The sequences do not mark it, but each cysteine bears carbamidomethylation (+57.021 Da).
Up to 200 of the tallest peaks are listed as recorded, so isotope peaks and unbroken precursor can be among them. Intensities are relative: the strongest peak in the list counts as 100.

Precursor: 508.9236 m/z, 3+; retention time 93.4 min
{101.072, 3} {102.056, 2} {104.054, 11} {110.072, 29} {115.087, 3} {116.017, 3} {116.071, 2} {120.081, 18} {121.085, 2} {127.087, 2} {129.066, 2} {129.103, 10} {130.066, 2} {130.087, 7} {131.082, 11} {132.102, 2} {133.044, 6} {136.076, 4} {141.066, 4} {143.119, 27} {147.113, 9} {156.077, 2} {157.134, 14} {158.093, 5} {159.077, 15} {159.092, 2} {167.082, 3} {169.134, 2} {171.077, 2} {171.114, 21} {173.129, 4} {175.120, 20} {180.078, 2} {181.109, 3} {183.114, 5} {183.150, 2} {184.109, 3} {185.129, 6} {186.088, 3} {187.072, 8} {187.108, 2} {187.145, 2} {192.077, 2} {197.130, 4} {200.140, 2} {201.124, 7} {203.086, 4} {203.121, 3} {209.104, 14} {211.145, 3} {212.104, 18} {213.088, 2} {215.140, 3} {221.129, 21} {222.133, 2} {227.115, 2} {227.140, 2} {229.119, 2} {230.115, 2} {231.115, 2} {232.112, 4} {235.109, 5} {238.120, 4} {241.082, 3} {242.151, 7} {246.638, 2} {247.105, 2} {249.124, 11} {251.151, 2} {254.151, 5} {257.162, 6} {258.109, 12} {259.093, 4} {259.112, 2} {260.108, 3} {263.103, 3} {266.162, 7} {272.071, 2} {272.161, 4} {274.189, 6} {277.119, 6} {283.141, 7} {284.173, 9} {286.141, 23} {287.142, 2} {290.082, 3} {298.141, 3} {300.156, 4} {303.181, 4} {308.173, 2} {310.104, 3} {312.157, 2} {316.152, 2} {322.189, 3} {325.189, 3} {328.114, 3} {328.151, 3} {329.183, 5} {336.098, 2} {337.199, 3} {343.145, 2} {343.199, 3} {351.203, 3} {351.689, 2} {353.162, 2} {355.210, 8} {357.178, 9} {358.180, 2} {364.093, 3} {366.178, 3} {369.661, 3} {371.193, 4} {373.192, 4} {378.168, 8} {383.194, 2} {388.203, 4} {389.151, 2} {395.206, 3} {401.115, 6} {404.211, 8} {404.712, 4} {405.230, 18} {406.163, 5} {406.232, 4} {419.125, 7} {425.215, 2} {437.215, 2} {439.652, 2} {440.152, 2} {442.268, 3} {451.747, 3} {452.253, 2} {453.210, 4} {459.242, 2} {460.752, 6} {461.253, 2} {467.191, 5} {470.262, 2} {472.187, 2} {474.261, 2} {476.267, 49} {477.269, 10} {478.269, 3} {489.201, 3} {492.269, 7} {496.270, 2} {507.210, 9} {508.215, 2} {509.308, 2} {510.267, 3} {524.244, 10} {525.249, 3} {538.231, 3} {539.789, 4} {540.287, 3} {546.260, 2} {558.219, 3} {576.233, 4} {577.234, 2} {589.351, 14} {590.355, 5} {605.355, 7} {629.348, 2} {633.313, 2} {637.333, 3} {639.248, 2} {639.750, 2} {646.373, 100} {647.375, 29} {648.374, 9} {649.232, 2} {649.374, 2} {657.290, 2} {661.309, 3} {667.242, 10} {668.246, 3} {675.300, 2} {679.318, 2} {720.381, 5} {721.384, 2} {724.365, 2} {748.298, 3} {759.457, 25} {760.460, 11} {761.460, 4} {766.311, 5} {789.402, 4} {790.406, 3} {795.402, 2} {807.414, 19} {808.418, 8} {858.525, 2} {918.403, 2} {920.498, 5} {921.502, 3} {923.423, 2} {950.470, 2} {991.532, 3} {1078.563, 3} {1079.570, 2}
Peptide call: TFEECVLGLAMVR
How sure: 0.99
Mods: only the fixed ones | Formula: C66H109N17O20S2 | Calculated mass: 1523.7476 Da | Mass error: +0.9 ppm | Bonds covered: 11 of 12
Explained peaks: y1 at 175.12 | y2 at 274.19 | y3 at 405.23 | y3^2 at 203.12 | y4 at 476.27 | y5 at 589.35 | y6 at 646.37 | y7 at 759.46 | y8 at 858.53 | b2 at 249.12 | b3 at 378.17 | b4 at 507.21 | b5 at 667.24 | b6 at 766.31 | y1-NH3 at 158.09 | y2-NH3 at 257.16 | y3-NH3 at 388.20 | y4-NH3 at 459.24 | y6-NH3 at 629.35 | b2-H2O at 231.12 | b4-H2O at 489.20 | b5-H2O at 649.23 | b6-H2O at 748.30 | b8-H2O at 918.40 | a2 at 221.13 | a5 at 639.25 | int. GLA at 242.15 | int. CVL at 373.19 | int. ECV at 389.15 | int. EEC-H2O at 401.12 | int. FEE at 406.16 | int. EEC at 419.13 | immonium E at 102.06 | immonium M at 104.05 | immonium F at 120.08 | immonium C(cam) at 133.04 | immonium F+i at 121.09 | a2+i at 222.13 | y3+i at 406.23 | y4+i at 477.27 | y4+2i at 478.27 | b4+i at 508.22 | y5+i at 590.36 | y6+i at 647.38 | y6+2i at 648.37 | y6+3i at 649.37 | b5+i at 668.25 | y7+i at 760.46 | y7+2i at 761.46

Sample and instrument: Derived from Homo sapiens. Sample details: material: bladder tissue; method: LC-MS/MS, Q Exactive HF. Protein cleavage by trypsin. Acquired with HCD fragmentation.